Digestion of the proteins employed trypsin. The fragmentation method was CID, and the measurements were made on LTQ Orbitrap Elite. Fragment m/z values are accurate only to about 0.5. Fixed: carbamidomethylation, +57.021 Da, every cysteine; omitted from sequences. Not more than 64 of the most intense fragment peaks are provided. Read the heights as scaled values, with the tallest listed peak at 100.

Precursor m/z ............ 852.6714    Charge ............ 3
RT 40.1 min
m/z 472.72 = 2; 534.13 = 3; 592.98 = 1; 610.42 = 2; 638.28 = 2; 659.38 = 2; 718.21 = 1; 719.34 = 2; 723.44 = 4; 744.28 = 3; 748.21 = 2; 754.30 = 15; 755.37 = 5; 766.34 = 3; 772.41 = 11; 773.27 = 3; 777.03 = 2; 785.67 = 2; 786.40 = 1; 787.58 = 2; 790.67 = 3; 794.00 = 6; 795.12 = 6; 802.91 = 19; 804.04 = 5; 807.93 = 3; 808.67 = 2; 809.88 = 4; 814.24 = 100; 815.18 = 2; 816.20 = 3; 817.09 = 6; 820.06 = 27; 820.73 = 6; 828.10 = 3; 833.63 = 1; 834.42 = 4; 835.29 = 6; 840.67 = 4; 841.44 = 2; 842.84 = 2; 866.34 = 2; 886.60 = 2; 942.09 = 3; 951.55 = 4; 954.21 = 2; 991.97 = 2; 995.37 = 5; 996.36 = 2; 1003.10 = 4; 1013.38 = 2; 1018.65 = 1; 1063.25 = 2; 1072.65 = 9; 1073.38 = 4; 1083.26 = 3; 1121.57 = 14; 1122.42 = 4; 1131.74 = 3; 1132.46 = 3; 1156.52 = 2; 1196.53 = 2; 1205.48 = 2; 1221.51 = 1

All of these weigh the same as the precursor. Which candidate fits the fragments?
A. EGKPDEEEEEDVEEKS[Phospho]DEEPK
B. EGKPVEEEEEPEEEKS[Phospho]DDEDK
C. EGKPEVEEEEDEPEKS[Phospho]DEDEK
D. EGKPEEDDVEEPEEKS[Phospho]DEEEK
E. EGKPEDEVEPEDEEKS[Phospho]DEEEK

Answer: E
b and y ion matches: 6 for A, 6 for B, 7 for C, 10 for D and 14 for E.

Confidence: 0.99
Identified fragments:
820.06: precursor-H3PO4^3
1121.57: y18^2
772.41: y12^2
1072.65: y18-H3PO4^2 or y17^2
1073.38: y8
723.44: y12-H3PO4^2
816.20: y6
534.13: y4
1013.38: b9
886.60: y14^2